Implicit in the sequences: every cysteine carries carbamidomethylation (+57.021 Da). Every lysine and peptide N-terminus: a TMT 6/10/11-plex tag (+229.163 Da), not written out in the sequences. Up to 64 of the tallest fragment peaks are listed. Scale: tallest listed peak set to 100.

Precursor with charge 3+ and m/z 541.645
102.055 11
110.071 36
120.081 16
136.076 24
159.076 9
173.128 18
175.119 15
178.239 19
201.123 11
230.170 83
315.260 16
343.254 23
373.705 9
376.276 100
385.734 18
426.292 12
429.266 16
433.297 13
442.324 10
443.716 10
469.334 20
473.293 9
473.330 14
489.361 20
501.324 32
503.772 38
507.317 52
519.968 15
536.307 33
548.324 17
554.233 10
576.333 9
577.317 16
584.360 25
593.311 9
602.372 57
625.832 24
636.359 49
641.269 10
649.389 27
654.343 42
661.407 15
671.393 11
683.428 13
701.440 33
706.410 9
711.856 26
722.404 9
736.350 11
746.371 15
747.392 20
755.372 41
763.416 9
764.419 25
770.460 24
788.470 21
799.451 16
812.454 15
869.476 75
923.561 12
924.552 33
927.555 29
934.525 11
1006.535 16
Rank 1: GTITVSAQEMK (99%)
Mods: only the fixed ones
Calculated monoisotopic mass: 1621.9115 Da
Bonds covered: 8 of 10
Taxon: Felis catus
Order not shown by the fragments: G1-I3
Peaks accounted for: Imm-E at 102.055 | intact tag at 230.170 | y4-H2O 2+ at 373.705 | y1 at 376.276 | a3 at 473.330 | b3 at 501.324 | y2 at 507.317 | b4-H2O at 584.360 | b4 at 602.372 | y3 at 636.359 | b5-H2O at 683.428 | b5 at 701.440 | y4-NH3 at 747.392 | y4 at 764.419 | b6-H2O at 770.460 | b6 at 788.470

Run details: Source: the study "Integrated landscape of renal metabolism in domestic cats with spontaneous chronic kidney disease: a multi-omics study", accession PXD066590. Organism(s): Felis catus. Protein digestion was performed with trypsin. The mass spectrometer used for acquisition was Orbitrap Fusion Lumos.